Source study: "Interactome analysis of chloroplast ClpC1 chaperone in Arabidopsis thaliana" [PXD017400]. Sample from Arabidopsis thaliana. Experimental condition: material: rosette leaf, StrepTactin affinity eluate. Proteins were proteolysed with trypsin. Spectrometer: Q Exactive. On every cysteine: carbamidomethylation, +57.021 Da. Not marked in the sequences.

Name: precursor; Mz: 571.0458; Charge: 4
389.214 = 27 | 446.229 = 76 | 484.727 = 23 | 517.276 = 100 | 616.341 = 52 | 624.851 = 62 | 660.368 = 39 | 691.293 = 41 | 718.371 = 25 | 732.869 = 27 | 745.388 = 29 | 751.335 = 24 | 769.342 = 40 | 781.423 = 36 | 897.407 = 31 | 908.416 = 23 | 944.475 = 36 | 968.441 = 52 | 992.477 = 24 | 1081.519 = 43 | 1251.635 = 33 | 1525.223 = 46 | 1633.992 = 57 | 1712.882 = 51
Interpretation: STLTDSLVAAAGIIAQEVAGDVR, carrying an aluminium ion in place of three protons (+23.958 Da) at an undetermined site [0.90]
Neutral mass: 2280.154 Da
Annotation:
389.214 = 27 "y_3" | 446.229 = 76 "y_4" | 484.727 = 23 "y_9++" | 517.276 = 100 "y_5" | 616.341 = 52 "y_6" | 624.851 = 62 "unassigned" | 660.368 = 39 "unassigned" | 691.293 = 41 "unassigned" | 718.371 = 25 "b_7" | 732.869 = 27 "y_15++" | 745.388 = 29 "unassigned" | 751.335 = 24 "y_7-H2O" | 769.342 = 40 "y_7" | 781.423 = 36 "unassigned" | 897.407 = 31 "y_8" | 908.416 = 23 "unassigned" | 944.475 = 36 "unassigned" | 968.441 = 52 "y_9" | 992.477 = 24 "unassigned" | 1081.519 = 43 "y_10" | 1251.635 = 33 "y_12" | 1525.223 = 46 "unassigned" | 1633.992 = 57 "unassigned" | 1712.882 = 51 "unassigned"